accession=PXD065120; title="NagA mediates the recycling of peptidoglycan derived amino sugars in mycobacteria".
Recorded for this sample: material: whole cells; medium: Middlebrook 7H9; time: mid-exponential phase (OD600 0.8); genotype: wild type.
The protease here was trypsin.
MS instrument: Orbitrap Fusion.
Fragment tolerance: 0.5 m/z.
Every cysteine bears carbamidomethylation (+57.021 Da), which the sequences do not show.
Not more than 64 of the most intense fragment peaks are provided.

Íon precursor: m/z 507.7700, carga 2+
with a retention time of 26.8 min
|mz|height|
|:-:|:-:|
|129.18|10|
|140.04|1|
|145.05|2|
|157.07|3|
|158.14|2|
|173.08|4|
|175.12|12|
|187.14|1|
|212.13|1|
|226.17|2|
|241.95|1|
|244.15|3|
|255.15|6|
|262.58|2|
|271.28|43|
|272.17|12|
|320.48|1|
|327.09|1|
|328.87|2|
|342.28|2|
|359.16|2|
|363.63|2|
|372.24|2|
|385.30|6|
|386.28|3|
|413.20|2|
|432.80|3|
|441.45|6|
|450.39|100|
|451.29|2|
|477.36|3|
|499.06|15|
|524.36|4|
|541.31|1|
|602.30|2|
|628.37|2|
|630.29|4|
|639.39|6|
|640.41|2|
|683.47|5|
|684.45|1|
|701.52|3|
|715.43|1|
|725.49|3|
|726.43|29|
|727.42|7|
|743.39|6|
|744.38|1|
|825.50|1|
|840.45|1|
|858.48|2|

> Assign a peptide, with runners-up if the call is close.
DGVSDRLPR [99%]

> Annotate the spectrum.
175.12 [y1], 385.30 [y3], 271.28 [y4²⁺], 328.87 [y5²⁺], 450.39 [y8²⁺], 173.08 [b2], 359.16 [b4], 630.29 [b6], 840.45 [b8], 157.07 [y1-H2O], 524.36 [y4-NH3], 639.39 [y5-NH3], 244.15 [a3], 272.17 [b3 or y2], 726.43 [y6-NH3 or b7-NH3], 499.06 [p-H2O²⁺], 640.41 [y5-NH3 iso1]

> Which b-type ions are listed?
b2, b4, b6 and b8.

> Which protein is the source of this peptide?
Threonine synthase (thrC, A0R220), residues 214 to 222.